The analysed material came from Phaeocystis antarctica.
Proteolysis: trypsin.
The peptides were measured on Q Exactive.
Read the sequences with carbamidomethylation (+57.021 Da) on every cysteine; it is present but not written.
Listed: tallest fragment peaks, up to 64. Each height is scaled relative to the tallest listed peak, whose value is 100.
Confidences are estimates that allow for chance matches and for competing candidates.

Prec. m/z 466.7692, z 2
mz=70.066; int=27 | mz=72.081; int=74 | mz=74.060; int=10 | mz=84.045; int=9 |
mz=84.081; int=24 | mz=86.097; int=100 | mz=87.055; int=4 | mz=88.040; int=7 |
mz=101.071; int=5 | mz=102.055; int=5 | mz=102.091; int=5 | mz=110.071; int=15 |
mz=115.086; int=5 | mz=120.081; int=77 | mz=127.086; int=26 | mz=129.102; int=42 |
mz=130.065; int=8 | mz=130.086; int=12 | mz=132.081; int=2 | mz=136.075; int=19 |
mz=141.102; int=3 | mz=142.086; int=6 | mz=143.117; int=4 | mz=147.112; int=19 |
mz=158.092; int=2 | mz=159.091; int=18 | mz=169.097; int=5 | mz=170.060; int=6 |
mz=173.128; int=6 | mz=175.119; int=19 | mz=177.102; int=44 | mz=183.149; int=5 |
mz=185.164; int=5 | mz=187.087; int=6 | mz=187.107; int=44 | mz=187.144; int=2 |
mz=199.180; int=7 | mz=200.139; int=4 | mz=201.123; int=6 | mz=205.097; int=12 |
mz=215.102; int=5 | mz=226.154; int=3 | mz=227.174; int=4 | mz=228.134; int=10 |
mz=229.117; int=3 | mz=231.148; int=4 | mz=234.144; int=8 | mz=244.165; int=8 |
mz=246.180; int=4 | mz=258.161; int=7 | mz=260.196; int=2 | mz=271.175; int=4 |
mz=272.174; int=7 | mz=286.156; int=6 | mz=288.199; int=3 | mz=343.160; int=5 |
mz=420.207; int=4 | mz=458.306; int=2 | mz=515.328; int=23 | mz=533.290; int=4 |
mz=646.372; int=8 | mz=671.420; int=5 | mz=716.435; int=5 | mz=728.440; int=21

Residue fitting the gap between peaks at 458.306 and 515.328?
Gap of 57.022 observed, consistent with residue mass 57.021 for glycine (G).

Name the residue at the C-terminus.
It is arginine (R).

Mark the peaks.
175.119 → y1
288.199 → y2
458.306 → y4
515.328 → y5
671.420 → y7
728.440 → y8
205.097 → b2
158.092 → y1-NH3
271.175 → y2-NH3
187.087 → b2-H2O
177.102 → a2
199.180 → int IL-CO
227.174 → int IL
228.134 → int GGI
72.081 → V immonium
86.097 → L/I immonium
120.081 → F immonium

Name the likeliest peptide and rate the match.
GFGGVGGILR
Est. probability: 0.99

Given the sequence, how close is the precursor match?
The deviation from the calculated m/z of 466.7693 is -0.1 ppm.